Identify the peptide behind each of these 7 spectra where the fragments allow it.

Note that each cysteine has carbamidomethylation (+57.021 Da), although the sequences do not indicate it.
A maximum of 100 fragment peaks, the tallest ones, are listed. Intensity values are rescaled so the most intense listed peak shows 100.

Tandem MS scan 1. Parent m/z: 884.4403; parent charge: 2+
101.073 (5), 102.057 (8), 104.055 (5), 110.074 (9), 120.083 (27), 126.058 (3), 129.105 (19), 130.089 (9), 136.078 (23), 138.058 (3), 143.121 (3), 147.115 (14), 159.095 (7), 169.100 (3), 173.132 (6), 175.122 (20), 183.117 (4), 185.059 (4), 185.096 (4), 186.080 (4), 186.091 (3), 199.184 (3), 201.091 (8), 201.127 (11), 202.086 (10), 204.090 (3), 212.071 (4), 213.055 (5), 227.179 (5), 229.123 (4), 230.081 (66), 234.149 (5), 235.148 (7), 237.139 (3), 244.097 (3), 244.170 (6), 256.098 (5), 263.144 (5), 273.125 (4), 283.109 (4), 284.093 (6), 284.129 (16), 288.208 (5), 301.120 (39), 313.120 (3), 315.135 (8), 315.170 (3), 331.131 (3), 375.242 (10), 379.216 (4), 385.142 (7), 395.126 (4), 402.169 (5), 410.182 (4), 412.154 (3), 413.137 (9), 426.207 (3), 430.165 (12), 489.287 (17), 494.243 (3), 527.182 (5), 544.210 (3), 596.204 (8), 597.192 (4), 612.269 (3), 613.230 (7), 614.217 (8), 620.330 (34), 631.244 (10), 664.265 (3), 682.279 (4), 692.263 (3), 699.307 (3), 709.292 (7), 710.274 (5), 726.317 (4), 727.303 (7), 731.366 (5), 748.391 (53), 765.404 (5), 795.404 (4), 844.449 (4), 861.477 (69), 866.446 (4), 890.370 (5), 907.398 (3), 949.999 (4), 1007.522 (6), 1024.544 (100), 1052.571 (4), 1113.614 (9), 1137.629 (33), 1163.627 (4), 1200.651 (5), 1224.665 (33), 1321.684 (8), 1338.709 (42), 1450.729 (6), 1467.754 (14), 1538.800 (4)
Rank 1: DNAKNSLYLQMNSLR selected as M+1, fairly high, 90%
Explained peaks: [(101.073, "immonium Q"), (104.055, "immonium M"), (136.078, "immonium Y"), (173.132, "SL-CO internal"), (175.122, "y1+"), (183.117, "SL-H2O internal"), (186.091, "NA internal"), (201.127, "SL internal"), (202.086, "a2+"), (212.071, "b2-H2O+"), (213.055, "b2-NH3+"), (230.081, "b2+"), (273.125, "a3+"), (283.109, "b3-H2O+"), (284.093, "b3-NH3+"), (288.208, "y2+"), (301.120, "b3+"), (315.170, "NSL internal"), (375.242, "y3+"), (489.287, "y4+"), (620.330, "y5+"), (731.366, "y6-NH3+"), (748.391, "y6+"), (844.449, "y7-NH3+"), (861.477, "y7+"), (1007.522, "y8-NH3+"), (1024.544, "y8+"), (1137.629, "y9+"), (1224.665, "y10+"), (1321.684, "y11-NH3+"), (1338.709, "y11+")]

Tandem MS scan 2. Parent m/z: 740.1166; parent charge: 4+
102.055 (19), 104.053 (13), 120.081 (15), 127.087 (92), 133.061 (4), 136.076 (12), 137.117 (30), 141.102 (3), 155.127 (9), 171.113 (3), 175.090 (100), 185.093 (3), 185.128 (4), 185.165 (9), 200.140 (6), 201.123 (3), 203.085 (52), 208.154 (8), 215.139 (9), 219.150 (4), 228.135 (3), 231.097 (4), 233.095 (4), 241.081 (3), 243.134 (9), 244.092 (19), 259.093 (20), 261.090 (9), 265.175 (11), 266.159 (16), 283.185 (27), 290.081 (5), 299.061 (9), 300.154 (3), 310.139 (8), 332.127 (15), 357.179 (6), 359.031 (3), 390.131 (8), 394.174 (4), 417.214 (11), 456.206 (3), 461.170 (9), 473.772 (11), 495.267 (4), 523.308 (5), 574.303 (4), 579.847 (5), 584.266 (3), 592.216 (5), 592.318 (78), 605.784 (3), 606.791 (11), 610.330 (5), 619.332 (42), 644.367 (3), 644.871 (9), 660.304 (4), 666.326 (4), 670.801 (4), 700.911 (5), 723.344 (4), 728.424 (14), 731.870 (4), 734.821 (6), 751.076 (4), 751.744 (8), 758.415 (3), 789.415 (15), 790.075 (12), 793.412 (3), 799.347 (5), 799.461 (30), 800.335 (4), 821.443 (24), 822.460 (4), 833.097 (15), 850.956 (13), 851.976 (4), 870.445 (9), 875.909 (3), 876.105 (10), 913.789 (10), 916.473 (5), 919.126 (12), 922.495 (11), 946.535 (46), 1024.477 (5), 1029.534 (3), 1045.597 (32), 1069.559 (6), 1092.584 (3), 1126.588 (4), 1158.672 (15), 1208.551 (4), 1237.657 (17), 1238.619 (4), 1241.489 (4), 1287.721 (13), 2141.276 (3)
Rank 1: AMEEMHGQCLGPNDTKPIKVFIAQSR, low, 55%
Explained peaks: [(102.055, "immonium E"), (104.053, "immonium M"), (120.081, "immonium F"), (175.090, "a2+"), (203.085, "b2+"), (332.127, "b3+"), (390.131, "MEE internal"), (461.170, "b4+"), (579.847, "y10++"), (592.216, "b5+"), (789.415, "y21+++"), (833.097, "y22+++"), (876.105, "y23+++"), (919.126, "y24+++")]

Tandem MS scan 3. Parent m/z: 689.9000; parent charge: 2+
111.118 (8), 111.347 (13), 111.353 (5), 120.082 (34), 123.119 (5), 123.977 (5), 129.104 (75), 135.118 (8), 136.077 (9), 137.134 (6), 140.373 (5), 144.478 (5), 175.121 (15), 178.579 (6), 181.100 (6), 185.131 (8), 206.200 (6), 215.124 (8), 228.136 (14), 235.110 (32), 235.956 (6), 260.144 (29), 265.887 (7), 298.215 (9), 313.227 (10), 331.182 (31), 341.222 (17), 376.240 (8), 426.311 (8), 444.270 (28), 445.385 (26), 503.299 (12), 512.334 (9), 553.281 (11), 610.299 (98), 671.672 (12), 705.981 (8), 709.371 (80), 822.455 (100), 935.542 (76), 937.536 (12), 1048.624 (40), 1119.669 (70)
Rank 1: MKALILVGGYGTR, high, 99%
Explained peaks: [(136.077, "immonium Y"), (175.121, "y1+"), (185.131, "AL internal"), (260.144, "b2+"), (298.215, "ALI internal"), (313.227, "KAL internal"), (331.182, "b3+"), (426.311, "KALI internal"), (444.270, "b4+"), (553.281, "y5+"), (610.299, "y6+"), (709.371, "y7+"), (822.455, "y8+"), (935.542, "y9+"), (1048.624, "y10+"), (1119.669, "y11+")]

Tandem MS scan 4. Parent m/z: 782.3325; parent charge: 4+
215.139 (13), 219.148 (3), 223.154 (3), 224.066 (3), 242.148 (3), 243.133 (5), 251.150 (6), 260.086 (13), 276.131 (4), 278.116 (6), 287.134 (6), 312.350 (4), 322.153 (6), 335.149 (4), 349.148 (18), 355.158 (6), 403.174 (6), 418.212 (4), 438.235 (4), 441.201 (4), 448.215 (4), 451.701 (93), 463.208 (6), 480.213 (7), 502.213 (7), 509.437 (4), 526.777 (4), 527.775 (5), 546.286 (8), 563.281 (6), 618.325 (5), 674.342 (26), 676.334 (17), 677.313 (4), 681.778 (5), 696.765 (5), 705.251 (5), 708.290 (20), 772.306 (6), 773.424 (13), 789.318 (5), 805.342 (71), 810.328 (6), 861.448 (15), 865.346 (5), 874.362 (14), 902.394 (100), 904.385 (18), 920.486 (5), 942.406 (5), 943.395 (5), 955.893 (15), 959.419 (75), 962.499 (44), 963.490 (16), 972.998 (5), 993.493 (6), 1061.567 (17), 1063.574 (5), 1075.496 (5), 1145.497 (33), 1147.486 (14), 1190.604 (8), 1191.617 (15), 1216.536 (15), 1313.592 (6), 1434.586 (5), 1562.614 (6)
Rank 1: GLTCESCHTTQSAQWYAWGPPNMQCR, fairly high, 90%
Explained peaks: [(215.139, "LT internal"), (287.134, "QSA internal"), (335.149, "y2+"), (403.174, "y6++"), (451.701, "y7++"), (463.208, "y3+"), (480.213, "y8++"), (681.778, "b12++"), (708.290, "y5+"), (805.342, "y6+"), (865.346, "b15-H2O++"), (874.362, "b15++"), (902.394, "y7+"), (955.893, "b16++"), (959.419, "y8+"), (1145.497, "y9+"), (1216.536, "y10+")]

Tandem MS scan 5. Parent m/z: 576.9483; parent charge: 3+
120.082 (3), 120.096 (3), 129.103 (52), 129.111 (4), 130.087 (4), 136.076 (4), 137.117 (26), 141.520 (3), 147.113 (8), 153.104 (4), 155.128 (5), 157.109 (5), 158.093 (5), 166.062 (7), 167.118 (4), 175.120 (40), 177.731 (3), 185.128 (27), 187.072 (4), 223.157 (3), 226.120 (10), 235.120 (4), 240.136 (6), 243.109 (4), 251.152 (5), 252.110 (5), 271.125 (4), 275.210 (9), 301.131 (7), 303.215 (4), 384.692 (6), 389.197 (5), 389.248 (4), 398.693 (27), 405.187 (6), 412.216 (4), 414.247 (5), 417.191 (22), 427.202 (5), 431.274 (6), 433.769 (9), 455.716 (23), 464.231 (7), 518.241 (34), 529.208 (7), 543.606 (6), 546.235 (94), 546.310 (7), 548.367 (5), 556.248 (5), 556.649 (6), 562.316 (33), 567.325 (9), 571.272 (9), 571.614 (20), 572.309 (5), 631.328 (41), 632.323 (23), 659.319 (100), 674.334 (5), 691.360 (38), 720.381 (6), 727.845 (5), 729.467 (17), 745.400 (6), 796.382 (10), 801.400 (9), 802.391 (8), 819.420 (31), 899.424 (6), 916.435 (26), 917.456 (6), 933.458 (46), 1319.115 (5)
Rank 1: RMEELHNQEMQKR, high, 99%
Explained peaks: [(157.109, "y1-H2O+"), (158.093, "y1-NH3+"), (175.120, "y1+"), (223.157, "LH-CO internal"), (243.109, "NQ internal"), (251.152, "LH internal"), (252.110, "HN internal"), (271.125, "b2-NH3+"), (303.215, "y2+"), (389.197, "a3+"), (398.693, "b6++"), (414.247, "y3-NH3+"), (417.191, "b3+"), (431.274, "y3+"), (455.716, "b7++"), (518.241, "a4+"), (529.208, "b4-NH3+"), (546.235, "b4+"), (562.316, "y4+"), (571.272, "parent-NH3+++"), (631.328, "a5+"), (659.319, "b5+"), (674.334, "y5-NH3+"), (691.360, "y5+"), (796.382, "b6+"), (801.400, "y6-H2O+"), (802.391, "y6-NH3+"), (819.420, "y6+"), (916.435, "y7-NH3+"), (933.458, "y7+")]

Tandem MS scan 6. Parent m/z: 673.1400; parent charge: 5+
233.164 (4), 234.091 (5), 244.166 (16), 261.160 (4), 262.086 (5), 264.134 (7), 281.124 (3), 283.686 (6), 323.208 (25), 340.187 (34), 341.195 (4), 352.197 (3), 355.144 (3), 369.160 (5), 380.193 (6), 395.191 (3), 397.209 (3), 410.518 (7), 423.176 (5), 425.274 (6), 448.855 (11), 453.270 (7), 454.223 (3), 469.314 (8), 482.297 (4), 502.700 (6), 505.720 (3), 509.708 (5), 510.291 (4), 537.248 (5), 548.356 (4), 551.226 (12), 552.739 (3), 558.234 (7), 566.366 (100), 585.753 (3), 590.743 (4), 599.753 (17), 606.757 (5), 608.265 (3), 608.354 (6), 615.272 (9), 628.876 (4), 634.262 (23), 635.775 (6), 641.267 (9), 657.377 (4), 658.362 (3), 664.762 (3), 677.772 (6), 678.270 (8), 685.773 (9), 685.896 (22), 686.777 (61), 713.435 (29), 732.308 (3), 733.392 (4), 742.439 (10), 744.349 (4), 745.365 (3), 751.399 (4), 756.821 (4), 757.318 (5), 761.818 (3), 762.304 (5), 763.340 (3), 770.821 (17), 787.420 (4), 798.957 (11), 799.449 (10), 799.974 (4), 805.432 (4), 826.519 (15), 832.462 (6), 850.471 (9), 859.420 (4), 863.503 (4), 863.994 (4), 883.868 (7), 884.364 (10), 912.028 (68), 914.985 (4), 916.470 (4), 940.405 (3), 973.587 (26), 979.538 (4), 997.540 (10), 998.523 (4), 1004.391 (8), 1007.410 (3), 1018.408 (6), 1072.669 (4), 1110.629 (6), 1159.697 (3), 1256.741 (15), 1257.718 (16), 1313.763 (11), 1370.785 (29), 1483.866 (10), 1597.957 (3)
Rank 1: (carb)-SCDTPPPCPRCPAPELLGGPSVFLFPPKPK, fairly high, 90%
Explained peaks: [(233.164, "FL-CO internal"), (244.166, "y2+"), (261.160, "FL internal"), (283.686, "y5++"), (323.208, "PPK internal"), (340.187, "PEL internal"), (355.144, "PPC internal"), (395.191, "PAPE internal"), (453.270, "PELL internal"), (469.314, "y4+"), (510.291, "PELLG internal"), (566.366, "y5+"), (608.354, "y17+++"), (628.876, "y11++"), (685.896, "y13++"), (713.435, "y6+"), (742.439, "y14++"), (826.519, "y7+"), (863.503, "y16++"), (912.028, "y17++"), (973.587, "y8+"), (1159.697, "y10+"), (1256.741, "y11+"), (1313.763, "y12+"), (1370.785, "y13+"), (1483.866, "y14+")]

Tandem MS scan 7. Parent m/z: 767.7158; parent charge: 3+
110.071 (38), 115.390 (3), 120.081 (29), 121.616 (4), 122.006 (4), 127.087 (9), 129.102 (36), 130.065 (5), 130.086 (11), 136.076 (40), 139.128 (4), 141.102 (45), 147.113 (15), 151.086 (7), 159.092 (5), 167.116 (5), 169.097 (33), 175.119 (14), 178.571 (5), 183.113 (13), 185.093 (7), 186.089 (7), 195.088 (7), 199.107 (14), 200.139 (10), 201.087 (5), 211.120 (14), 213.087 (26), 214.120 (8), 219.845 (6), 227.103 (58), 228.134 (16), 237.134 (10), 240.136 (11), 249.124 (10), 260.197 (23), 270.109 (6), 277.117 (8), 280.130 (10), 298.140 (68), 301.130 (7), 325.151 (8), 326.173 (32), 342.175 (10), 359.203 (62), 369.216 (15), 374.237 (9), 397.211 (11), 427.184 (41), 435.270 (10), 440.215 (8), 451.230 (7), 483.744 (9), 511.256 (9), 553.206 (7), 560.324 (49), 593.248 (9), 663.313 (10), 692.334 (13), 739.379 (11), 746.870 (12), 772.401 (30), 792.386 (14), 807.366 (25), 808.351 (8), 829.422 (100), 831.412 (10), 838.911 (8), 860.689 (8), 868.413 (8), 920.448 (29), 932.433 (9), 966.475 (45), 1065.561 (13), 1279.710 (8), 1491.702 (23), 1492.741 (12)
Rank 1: APEVNLNAPDVDVHGPDWNLK selected as M+1, fairly high, 90%
Explained peaks: [(110.071, "immonium H"), (129.102, "y1-H2O+"), (130.086, "y1-NH3+"), (141.102, "a2+"), (147.113, "y1+"), (151.086, "b2-H2O+"), (159.092, "immonium W"), (169.097, "b2+"), (185.093, "PD-CO internal"), (186.089, "NA internal"), (195.088, "HG internal"), (199.107, "PE-CO internal"), (200.139, "NL-CO internal"), (213.087, "PD internal"), (214.120, "VN internal"), (227.103, "PE internal"), (228.134, "NL internal"), (237.134, "VH internal"), (260.197, "y2+"), (270.109, "GPD internal"), (280.130, "b3-H2O+"), (298.140, "b3+"), (301.130, "WN internal"), (326.173, "PEV internal"), (342.175, "NLN internal"), (369.216, "a4+"), (374.237, "y3+"), (397.211, "b4+"), (427.184, "PDVD internal"), (440.215, "PEVN internal"), (451.230, "VDVH internal"), (483.744, "y8++"), (511.256, "b5+"), (560.324, "y4+"), (663.313, "PDVDVH internal"), (772.401, "y6+"), (792.386, "b8-NH3+"), (829.422, "y7+"), (838.911, "y15++"), (966.475, "y8+"), (1065.561, "y9+"), (1491.702, "y13+")]
Looks chimeric with: AMGNLQIDFADPSR, 2+, precursor 767.87. Ions: y1+ 175.119, y3+ 359.203, y6+ 692.334, y7+ 807.366, y8+ 920.448

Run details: The sample originates from Homo sapiens. Enzymatic digestion was performed using trypsin. The peptide ions were fragmented by HCD.